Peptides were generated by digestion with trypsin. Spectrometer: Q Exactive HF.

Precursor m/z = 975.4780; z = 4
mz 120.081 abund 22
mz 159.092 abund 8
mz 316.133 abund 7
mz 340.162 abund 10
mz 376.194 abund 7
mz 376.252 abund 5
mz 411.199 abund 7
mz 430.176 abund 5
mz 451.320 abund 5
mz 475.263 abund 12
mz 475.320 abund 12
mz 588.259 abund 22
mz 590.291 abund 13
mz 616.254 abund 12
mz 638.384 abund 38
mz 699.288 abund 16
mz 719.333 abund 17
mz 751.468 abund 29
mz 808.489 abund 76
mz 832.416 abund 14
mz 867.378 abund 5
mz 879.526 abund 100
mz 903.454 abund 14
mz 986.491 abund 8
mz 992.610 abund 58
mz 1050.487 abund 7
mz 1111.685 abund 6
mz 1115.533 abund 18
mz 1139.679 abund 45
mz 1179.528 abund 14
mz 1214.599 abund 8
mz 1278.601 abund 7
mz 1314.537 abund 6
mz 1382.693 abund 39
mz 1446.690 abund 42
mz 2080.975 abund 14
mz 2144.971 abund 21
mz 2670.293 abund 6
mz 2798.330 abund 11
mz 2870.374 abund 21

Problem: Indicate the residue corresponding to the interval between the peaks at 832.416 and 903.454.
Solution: Observed 71.038, residue mass 71.037, matched to alanine (A).

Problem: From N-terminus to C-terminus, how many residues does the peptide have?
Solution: Number of residues: 34.

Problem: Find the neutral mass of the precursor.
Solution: Using (m/z − 1.00728) × 4, the mass is 3897.883 Da.

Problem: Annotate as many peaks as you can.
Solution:
* 376.194 = y3 +NSR
* 475.263 = y4 +V
* 590.291 = y5 +D
* 719.333 = y6 +E
* 832.416 = y7 +L
* 903.454 = y8 +A
* 1050.487 = y9 +M[Oxidation]
* 1179.528 = y10 +E
* 1278.601 = y11 +V
* 1446.690 = y13 +PA
* 2144.971 = y20
* 376.252 = b1 +[TMTpro]-A
* 475.320 = b2 +V
* 638.384 = b3 +Y
* 751.468 = b4 +I
* 808.489 = b5 +G
* 879.526 = b6 +A
* 992.610 = b7 +L
* 1139.679 = b8 +F
* 986.491 = y9-CH4SO
* 1115.533 = y10-CH4SO
* 1214.599 = y11-CH4SO
* 1382.693 = y13-CH4SO
* 2080.975 = y20-CH4SO
* 1111.685 = a8
* 316.133 = internal PMS
* 340.162 = internal PGGQ
* 411.199 = internal PGGQA
* 430.176 = internal PMSGG
* 616.254 = internal PMSGGW
* 120.081 = imm(F)
* 159.092 = imm(W)

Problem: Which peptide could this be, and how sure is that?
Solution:
1. [TMTpro]-AVYIGALFPMSGGWPGGQAC[Carbamidomethyl]QPAVEM[Oxidation]ALEDVNSR, probability 99%

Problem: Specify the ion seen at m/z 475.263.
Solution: The peak at m/z 475.263 is the ion y4, which here means the last 4 residues (VNSR), charge 1+.

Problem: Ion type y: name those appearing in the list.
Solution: y3, y4, y5, y6, y7, y8, y9, y10, y11, y13 and y20.